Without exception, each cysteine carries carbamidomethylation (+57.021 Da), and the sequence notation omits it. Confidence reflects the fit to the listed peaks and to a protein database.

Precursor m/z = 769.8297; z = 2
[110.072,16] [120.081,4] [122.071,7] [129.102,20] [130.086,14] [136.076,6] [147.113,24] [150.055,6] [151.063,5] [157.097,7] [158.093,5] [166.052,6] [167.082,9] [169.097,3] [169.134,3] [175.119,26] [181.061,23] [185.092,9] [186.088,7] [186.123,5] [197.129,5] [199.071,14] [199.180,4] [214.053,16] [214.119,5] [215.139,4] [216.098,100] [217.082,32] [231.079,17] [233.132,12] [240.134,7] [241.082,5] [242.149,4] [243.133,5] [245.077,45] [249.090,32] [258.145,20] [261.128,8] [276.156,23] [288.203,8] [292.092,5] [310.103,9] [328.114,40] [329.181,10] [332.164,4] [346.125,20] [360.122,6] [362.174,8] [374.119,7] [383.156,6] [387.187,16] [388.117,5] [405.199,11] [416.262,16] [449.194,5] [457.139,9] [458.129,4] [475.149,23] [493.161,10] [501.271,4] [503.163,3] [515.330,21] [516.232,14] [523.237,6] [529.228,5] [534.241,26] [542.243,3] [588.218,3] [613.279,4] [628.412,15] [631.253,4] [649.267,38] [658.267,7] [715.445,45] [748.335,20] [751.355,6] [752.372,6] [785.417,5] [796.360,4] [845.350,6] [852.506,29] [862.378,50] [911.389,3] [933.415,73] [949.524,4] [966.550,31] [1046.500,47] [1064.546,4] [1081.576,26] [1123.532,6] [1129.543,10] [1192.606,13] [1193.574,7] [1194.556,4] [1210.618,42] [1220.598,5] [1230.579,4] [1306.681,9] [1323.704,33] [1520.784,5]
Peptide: DETM(+15.99)LANVDEEEK, 0.99
Mods: oxidation on M4
Calculated mass: 1537.6454 Da
Mass error: -0.3 ppm
Intensity explained: 43%
Protein: Probable ribosome production factor 1 (LOC118262619, A0A9R0EFQ5)
Order not fixed by the main ion series: D1-E2
Ion assignments:
ion	m/z
y1	147.113
y2	276.156
y3	405.199
y4	534.241
y5	649.267
y6	748.335
y7	862.378
y8	933.415
y9	1046.500
b2	245.077
b3	346.125
b4	493.161
y1-H2O	129.102
y1-NH3	130.086
y2-H2O	258.145
y3-H2O	387.187
y4-H2O	516.232
y5-H2O	631.253
y7-NH3	845.350
y10-CH4SO	1129.543
y11-CH4SO	1230.579
b3-H2O	328.114
b4-H2O	475.149
b5-CH4SO	542.243
b6-CH4SO	613.279
a2	217.082
int M(+15.99)LA	332.164
int TM(+15.99)L	362.174
int DEE	374.119
int DEEE	503.163

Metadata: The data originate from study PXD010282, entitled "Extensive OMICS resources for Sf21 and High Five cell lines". The study's record names Spodoptera frugiperda and Trichoplusia ni. Proteolysis: trypsin. Charge deconvolution was applied to those fragments whose charge was readable.